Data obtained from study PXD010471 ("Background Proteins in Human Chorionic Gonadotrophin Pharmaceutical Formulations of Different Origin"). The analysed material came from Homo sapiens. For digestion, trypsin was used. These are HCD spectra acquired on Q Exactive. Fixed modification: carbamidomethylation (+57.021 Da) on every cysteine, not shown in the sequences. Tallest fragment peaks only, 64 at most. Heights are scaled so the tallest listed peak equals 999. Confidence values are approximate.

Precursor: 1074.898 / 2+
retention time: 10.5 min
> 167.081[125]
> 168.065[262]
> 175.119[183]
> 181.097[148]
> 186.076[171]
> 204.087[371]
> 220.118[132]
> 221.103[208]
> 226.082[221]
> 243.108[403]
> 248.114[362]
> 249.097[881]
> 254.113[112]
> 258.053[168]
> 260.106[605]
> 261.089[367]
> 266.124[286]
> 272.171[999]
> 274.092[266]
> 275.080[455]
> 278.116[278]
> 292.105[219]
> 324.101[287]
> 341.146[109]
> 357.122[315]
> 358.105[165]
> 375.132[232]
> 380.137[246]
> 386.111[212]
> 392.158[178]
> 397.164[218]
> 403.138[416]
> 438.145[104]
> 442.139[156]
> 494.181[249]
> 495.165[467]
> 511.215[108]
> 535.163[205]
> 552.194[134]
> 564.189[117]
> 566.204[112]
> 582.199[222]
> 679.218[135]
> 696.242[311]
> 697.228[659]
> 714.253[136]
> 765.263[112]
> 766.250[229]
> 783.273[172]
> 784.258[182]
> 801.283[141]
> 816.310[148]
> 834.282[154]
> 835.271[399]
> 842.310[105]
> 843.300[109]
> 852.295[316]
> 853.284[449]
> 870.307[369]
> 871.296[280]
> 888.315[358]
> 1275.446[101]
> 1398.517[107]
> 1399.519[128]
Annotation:
278.116  y2 +QM
392.158  y3 +N
552.194  y4 +C
816.310  y6 +TY
266.124  b2 +QH
397.164  b3 +M
714.253  b6 +DSD
801.283  b7 +S
888.315  b8 +S
260.106  y2-H2O
261.089  y2-NH3
375.132  y3-NH3
535.163  y4-NH3
248.114  b2-H2O
249.097  b2-NH3
380.137  b3-NH3
494.181  b4-H2O
495.165  b4-NH3
582.199  b5-NH3
696.242  b6-H2O
697.228  b6-NH3
783.273  b7-H2O
784.258  b7-NH3
870.307  b8-H2O
871.296  b8-NH3
243.108  int(NQ)
275.080  int(CN)
324.101  int(YC)
403.138  int(CNQ)
438.145  int(YCN)
566.204  int(YCNQ)
Rank 1: QHMDSDSSPSSSSTYCNQM, probability 99%
PTMs: only the fixed ones | Calculated mass: 2147.7830 Da | Precursor neutral mass: 2147.781 Da | Cleavage: one end was not made by the enzyme | Order taken from the database: Q1-H2, D4-D6, P9-S13, T14-Y15, Q18-M19